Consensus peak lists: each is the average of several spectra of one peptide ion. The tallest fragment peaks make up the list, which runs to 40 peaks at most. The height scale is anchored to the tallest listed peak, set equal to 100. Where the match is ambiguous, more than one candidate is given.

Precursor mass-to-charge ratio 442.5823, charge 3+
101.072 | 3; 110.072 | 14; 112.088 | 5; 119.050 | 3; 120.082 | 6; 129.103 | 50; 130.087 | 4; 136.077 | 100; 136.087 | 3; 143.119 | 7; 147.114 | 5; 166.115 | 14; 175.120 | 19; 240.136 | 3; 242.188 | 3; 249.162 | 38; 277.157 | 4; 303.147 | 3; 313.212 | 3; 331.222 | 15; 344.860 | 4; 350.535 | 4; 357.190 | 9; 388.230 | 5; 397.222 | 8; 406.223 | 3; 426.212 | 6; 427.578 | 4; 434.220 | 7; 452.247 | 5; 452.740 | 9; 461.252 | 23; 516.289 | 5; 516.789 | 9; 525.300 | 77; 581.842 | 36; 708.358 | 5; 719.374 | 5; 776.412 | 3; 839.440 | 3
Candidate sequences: {"YLKQFLSDRR": "99%"}
Modified residues: none; Formula: C60H96N18O16; Theoretical neutral mass: 1324.7252 Da; Matched intensity: 72%; Protein's organism: Escherichia coli
Ions assigned: {"101.072": "imm Q", "112.088": "imm R-17", "120.082": "imm F", "136.077": "imm Y", "166.115": "y2^2", "175.120": "y1", "242.188": "int. LK", "249.162": "a2", "277.157": "b2", "313.212": "y2-18", "331.222": "y2", "350.535": "y8^3", "388.230": "b3-17", "452.247": "y7-18^2", "452.740": "y7-17^2", "461.252": "y7^2", "516.289": "b4-17", "516.789": "y8-17^2", "525.300": "y8^2", "581.842": "y9^2"}

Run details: The origin of the sample is Escherichia coli. These are HCD spectra.